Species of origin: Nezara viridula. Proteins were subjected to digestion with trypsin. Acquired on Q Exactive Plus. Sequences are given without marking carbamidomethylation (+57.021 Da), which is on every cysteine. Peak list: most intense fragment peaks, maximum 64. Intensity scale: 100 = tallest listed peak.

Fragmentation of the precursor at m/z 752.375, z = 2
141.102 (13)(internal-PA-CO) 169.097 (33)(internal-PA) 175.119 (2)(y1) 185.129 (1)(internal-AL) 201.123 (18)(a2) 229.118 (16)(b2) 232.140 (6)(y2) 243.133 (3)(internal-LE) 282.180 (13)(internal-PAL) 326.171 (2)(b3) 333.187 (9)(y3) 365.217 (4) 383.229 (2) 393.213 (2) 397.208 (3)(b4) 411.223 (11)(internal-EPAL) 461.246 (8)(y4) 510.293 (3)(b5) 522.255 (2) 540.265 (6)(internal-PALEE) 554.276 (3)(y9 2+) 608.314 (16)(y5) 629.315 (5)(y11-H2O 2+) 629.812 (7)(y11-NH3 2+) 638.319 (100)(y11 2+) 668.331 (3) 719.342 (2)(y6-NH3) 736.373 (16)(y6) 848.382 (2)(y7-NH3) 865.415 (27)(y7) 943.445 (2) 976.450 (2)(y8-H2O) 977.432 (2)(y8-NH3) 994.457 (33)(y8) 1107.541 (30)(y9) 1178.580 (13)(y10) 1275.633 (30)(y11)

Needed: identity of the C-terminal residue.
Arginine, i.e. R.

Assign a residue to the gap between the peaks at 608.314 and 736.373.
The residue mass of glutamine (Q) is 128.059, which matches the gap of 128.059.

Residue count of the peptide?
The peptide has 13 residues.

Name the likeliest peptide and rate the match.
  VEPALEEQFQTGR (prob. 0.99)

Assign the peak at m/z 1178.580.
m/z 1178.580: y10, the last 10 residues (ALEEQFQTGR), charge 1+.

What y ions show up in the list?
y1, y2, y3, y4, y5, y6, y7, y8, y9, y10 and y11.

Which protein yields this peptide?
40S ribosomal protein S8 (NEZAVI_LOCUS12249, A0A9P0HL02), residues 162 to 174.